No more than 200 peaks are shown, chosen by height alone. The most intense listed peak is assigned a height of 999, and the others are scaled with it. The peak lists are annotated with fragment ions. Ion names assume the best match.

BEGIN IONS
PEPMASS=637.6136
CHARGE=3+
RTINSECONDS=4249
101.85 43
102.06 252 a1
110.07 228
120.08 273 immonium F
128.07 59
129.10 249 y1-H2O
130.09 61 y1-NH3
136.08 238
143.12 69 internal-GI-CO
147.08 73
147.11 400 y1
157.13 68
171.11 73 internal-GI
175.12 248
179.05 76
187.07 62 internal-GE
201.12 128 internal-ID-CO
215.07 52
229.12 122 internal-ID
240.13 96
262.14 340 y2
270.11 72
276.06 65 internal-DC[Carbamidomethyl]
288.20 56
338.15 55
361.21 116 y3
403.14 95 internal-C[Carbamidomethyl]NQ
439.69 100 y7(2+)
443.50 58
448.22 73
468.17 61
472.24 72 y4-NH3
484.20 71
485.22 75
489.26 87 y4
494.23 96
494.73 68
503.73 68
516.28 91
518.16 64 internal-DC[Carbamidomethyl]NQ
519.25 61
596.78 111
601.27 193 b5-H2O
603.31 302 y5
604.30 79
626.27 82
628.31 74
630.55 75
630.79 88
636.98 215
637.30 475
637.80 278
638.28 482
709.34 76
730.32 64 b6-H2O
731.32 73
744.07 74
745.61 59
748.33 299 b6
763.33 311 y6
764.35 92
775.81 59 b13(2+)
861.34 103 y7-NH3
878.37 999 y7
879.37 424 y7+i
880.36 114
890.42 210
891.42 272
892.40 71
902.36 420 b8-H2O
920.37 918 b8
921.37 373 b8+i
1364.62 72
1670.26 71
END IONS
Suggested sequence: EFRGEEN[Deamidated]GIDC[Carbamidomethyl]NQVDK (0.99)
Elemental formula: C77H119N23O32S
Precursor error: +4.1 ppm
Cleavages seen: 9 of 15
Neutral mass: 1909.819 Da
Order taken from the database: E1-E6, N7-G8

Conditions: Sampled organism(s): Homo sapiens. The sample: material: colorectal tissue, microdissected cells (FFPE); clinical group: cancer. Digest: trypsin. Precursor fragmentation: HCD.